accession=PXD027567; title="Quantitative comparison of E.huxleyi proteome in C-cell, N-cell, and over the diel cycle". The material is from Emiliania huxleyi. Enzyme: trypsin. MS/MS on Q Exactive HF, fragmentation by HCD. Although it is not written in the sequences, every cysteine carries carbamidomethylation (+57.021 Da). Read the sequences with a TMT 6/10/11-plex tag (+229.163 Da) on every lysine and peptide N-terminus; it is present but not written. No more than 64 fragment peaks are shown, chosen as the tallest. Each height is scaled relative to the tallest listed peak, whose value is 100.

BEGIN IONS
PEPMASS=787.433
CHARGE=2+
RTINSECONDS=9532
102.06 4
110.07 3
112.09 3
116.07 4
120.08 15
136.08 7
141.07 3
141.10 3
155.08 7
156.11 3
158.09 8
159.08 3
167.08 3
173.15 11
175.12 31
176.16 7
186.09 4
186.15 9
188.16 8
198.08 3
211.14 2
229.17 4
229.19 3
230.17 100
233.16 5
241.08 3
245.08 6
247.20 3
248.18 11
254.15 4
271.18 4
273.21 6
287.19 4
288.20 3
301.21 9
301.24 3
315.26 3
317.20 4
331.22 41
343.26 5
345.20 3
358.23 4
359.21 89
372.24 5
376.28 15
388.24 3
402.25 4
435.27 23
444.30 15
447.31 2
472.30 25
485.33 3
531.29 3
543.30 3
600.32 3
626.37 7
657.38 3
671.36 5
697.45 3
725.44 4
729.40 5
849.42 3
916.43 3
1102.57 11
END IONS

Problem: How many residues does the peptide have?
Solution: 12 residues long.

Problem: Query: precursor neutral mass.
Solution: Using (m/z − 1.00728) × 2, the mass is 1572.851 Da.

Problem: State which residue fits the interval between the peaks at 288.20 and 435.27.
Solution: The difference is 147.07, which corresponds to phenylalanine (F), residue mass 147.07.

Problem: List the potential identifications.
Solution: EIPGVANNDFLR
Estimated probability: 99%

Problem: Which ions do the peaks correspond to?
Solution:
102.06	imm(E)
112.09	imm(R-NH3)
120.08	imm(F)
155.08	internal-PG
158.09	y1-NH3
175.12	y1
186.09	internal-AN
211.14	internal-IP
230.17	intact tag
254.15	internal-PGV
271.18	y2-NH3
288.20	y2
331.22	a1
359.21	b1
435.27	y3
444.30	a2
472.30	b2
626.37	b4
697.45	a5
725.44	b5
849.42	y7
1102.57	y10

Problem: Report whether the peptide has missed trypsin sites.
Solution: There are none.

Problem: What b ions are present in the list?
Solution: b1, b2, b4 and b5.

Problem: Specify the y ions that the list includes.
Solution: y1, y2, y3, y7 and y10.